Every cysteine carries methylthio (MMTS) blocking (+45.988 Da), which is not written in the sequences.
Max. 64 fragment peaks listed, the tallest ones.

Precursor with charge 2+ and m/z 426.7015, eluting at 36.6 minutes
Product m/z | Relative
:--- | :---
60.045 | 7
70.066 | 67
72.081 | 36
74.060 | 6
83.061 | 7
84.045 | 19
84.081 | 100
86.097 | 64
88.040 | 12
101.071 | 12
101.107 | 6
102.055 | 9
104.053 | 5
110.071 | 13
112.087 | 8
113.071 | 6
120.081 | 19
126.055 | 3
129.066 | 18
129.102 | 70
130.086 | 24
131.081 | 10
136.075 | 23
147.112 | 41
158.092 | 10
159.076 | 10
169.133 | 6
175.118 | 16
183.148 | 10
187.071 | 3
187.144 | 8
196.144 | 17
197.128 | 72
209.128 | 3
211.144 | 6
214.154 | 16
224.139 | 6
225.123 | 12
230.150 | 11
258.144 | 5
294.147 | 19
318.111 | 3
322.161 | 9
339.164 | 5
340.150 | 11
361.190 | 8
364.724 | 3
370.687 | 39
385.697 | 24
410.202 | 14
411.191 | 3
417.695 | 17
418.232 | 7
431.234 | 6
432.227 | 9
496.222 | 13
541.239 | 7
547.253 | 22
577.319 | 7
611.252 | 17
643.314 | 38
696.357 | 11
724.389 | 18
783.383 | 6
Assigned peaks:
147.112	y1+
294.147	y2+
496.222	y4+
611.252	y5+
129.102	y1-H2O+
130.086	y1-NH3+
230.150	y2-CH4SO+
361.190	y3-CH4SO+
432.227	y4-CH4SO+
547.253	y5-CH4SO+
224.139	b2-H2O+
225.123	b2-NH3+
339.164	b3-H2O+
340.150	b3-NH3+
410.202	b4-H2O+
411.191	b4-NH3+
541.239	b5-H2O+
101.071	a1+
214.154	a2+
417.695	parent-H2O++
318.111	internal-DAM
84.045	immonium Q-NH3
84.081	immonium K-NH3
86.097	immonium L/I
88.040	immonium D
101.107	immonium K
104.053	immonium M
Best hit: QIDAMM(+15.99)K
Probability: 0.98
Elemental formula: C34H61N9O12S2 | Calculated mass: 851.3881 Da | Precursor error: +0.4 ppm | Intensity explained: 49% | Backbone bonds with an ion: 4 of 6 | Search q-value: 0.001 | Protein: T-complex protein 1 subunit theta (CCT8, P47079) | Taxon: Saccharomyces cerevisiae | Residues whose order the peaks leave open: Q1-I2, A4-M5

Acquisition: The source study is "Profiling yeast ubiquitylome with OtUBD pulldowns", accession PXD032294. Organism: Saccharomyces cerevisiae. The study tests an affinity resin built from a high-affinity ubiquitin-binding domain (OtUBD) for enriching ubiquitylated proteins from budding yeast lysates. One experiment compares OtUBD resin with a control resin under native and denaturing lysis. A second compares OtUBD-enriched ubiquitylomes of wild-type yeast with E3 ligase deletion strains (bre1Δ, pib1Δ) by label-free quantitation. Sample details: material: whole cell lysate, affinity pulldown eluate; medium: YPD; time: mid-exponential phase. The enzyme used for digestion was trypsin. Spectrometer: Q Exactive.